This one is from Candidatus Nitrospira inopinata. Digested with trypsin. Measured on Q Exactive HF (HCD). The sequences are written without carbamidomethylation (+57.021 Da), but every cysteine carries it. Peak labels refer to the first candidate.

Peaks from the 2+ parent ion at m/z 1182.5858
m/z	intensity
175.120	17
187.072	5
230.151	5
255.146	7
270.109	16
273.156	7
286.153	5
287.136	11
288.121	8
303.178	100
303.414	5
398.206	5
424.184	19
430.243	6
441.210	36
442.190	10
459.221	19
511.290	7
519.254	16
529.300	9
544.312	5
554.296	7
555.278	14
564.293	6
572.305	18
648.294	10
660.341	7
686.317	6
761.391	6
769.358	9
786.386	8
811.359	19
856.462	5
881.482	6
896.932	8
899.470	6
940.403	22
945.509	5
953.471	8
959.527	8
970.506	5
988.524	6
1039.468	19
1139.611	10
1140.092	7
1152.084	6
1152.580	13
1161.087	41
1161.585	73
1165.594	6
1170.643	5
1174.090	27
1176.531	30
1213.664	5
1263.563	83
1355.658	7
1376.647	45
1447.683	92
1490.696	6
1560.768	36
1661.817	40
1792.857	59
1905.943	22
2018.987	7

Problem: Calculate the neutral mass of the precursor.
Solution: Computed: 2363.157 Da. Method: (m/z − 1.00728) × 2.

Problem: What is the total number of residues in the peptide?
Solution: It contains 20 residues.

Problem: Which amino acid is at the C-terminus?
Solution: Arginine, written R.

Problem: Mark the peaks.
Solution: 175.12 y1 +R, 303.18 y2 +Q, 519.25 y4 +TD, 648.29 y5 +E, 811.36 y6 +Y, 940.40 y7 +E, 1039.47 y8 +V, 1176.53 y9 +H, 1263.56 y10 +S, 1376.65 y11 +I, 1447.68 y12 +A, 1560.77 y13 +I, 1661.82 y14 +T, 1792.86 y15 +M, 896.93 y15++, 1905.94 y16 +I, 953.47 y16++, 187.07 b2 +DA, 288.12 b3 +T, 459.22 b4 +K(carb), 572.31 b5 +I, 988.52 b9, 286.15 y2-NH3, 270.11 b3-H2O, 441.21 b4-H2O, 442.19 b4-NH3, 554.30 b5-H2O, 555.28 b5-NH3, 686.32 b6-NH3, 786.39 b7-H2O, 899.47 b8-H2O, 970.51 b9-H2O, 544.31 a5, 255.15 internal TK(carb)-H2O, 273.16 internal TK(carb)

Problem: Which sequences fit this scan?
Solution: DATK(carb)IMTIAISHVEYETDQR, probable

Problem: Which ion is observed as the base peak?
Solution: mz=303.178; ion=y2; description=the last 2 residues (QR), charge 1+

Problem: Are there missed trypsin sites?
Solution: No.